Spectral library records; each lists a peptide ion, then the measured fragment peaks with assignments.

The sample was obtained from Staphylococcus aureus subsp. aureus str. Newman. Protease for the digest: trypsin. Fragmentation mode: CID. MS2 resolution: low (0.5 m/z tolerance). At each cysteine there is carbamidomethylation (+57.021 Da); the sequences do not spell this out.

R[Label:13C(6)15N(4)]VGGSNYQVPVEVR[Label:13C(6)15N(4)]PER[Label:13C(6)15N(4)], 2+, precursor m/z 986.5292
411.19	1	y3
492.30	1	?
510.28	3	?
657.53	2	?
658.45	3	y5-H2O
676.44	4	y5
781.42	4	b14^2
829.94	3	b15^2
830.78	1	?
838.86	1	?
853.85	1	?
871.77	2	?
872.63	2	?
879.74	1	?
880.64	8	?
885.70	10	b16-H2O^2
886.55	2	?
894.56	100	b16^2 or y16-H2O^2
895.59	3	?
903.53	80	y16^2
904.48	1	?
916.87	1	?
923.69	1	?
932.76	2	?
940.25	1	?
946.12	12	?
947.29	1	?
950.83	1	?
953.57	1	?
955.07	62	?
956.08	1	?
956.96	3	?
958.78	2	?
959.70	7	?
960.66	1	?
962.63	4	?
964.08	17	?
968.59	47	?
969.56	3	?
971.53	4	b9
977.45	12	precursor-H2O^2
1278.73	1	?
1296.62	15	b12
1297.70	4	b12+i
1516.94	2	?
1561.85	1	b14
1770.99	1	?
1787.91	4	?
Confidence in the match: 0.99

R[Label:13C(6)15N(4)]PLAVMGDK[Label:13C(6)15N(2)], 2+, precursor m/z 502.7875
155.19	3	y1
167.12	3	?
234.18	3	?
268.17	3	?
270.19	3	y2
291.20	2	?
304.06	2	?
311.17	2	?
319.12	3	?
327.22	10	y3
328.20	4	?
339.39	2	?
356.17	2	?
360.27	3	b3-NH3
377.33	2	b3
404.30	4	?
409.86	7	?
412.31	2	?
419.59	2	?
427.66	3	?
436.44	5	?
440.22	3	y4-H2O
448.40	6	b4
453.31	6	?
457.39	6	?
458.29	14	y4
470.17	34	?
471.13	23	?
471.87	6	?
480.04	2	?
484.51	14	?
485.45	10	?
487.54	3	?
490.63	2	?
493.71	100	precursor-H2O^2
494.33	14	?
519.41	5	a5
547.43	20	b5
549.44	3	?
559.31	3	?
600.29	5	?
606.43	11	?
628.42	3	y6
647.83	5	?
650.49	6	a6
678.48	23	b6
679.52	2	b6+i
686.52	4	?
719.59	7	?
735.50	15	b7
741.50	4	y7
742.52	3	?
747.51	3	?
776.43	3	?
816.56	3	?
832.52	4	b8-H2O
838.55	16	y8
839.62	3	y8+i
849.72	4	?
850.57	49	b8
851.65	4	b8+i
858.61	2	?
868.56	9	?
941.64	6	?
Confidence in the match: 0.99

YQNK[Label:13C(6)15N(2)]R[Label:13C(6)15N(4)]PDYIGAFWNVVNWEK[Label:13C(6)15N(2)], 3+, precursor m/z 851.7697
460.86	19	b7^2
470.30	17	y3
552.46	32	?
584.49	41	y4
598.96	17	b9^2
650.54	16	?
654.52	17	?
662.75	42	b11^2
663.46	21	?
683.37	39	y5
687.54	23	?
720.61	23	?
722.57	24	?
727.74	18	?
736.60	83	b12^2
739.38	26	?
744.41	21	?
750.04	16	?
751.57	18	?
759.16	17	?
782.57	36	y6
815.17	23	?
816.16	18	?
828.88	18	?
829.75	58	b13^2
833.64	18	?
834.52	39	?
840.10	51	?
886.69	34	b14^2
896.53	65	y7
897.63	21	y7+i
920.62	17	b7
935.90	35	b15^2
936.63	28	?
951.46	49	?
952.61	23	?
977.13	19	?
985.67	46	b16^2
991.52	16	?
992.24	32	?
998.43	22	?
999.69	34	?
1006.94	18	y16^2
1016.59	100	?
1042.61	33	b17^2
1048.32	28	?
1064.72	24	?
1082.62	92	y8
1083.67	35	?
1084.63	16	?
1113.48	17	?
1127.85	20	?
1131.50	29	y18^2
1132.14	25	?
1135.79	25	b18^2
1145.60	47	?
1170.93	19	?
1178.83	22	?
1200.26	31	b19^2
1229.65	38	y9
1230.75	17	y9+i
1324.74	18	b11
1357.73	20	y11
1358.76	18	y11+i
Confidence in the match: 0.99